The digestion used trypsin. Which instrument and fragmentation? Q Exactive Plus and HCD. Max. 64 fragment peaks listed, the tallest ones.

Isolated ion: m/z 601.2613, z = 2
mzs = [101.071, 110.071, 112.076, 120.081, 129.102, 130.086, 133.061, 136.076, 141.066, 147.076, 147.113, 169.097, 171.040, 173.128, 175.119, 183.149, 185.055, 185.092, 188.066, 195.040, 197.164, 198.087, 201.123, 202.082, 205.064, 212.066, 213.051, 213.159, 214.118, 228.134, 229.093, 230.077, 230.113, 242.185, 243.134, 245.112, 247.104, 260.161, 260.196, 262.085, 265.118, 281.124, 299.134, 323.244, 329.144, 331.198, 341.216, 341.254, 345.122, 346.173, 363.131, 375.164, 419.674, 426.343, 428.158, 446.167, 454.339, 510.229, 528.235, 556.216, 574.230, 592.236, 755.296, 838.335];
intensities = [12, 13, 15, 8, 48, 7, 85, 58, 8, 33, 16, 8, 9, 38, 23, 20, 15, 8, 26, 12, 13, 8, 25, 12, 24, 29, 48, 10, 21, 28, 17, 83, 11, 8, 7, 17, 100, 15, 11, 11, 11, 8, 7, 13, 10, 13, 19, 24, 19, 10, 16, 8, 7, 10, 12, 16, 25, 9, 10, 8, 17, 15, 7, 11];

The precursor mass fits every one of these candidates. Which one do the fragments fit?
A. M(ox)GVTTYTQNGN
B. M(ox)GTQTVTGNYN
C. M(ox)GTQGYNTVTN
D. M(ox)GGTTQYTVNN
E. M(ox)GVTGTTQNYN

D, namely M(ox)GGTTQYTVNN.

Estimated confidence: 99%
Identified fragments: y2+ = 247.104; y1+ = 133.061; y2-NH3+ = 230.077; imm(Y) = 136.076; b2+ = 205.064; b4-H2O+ = 345.122; b6-H2O+ = 574.230; y2-H2O+ = 229.093; b4+ = 363.131; b5-H2O+ = 446.167; b6+ = 592.236; imm(Q) = 101.071; b8-H2O+ = 838.335; b3+ = 262.085; y3+ = 346.173; y3-NH3+ = 329.144; b3-CH4SO+ = 198.087; b2-CH4SO+ = 141.066; b7+ = 755.296; b4-CH4SO+ = 299.134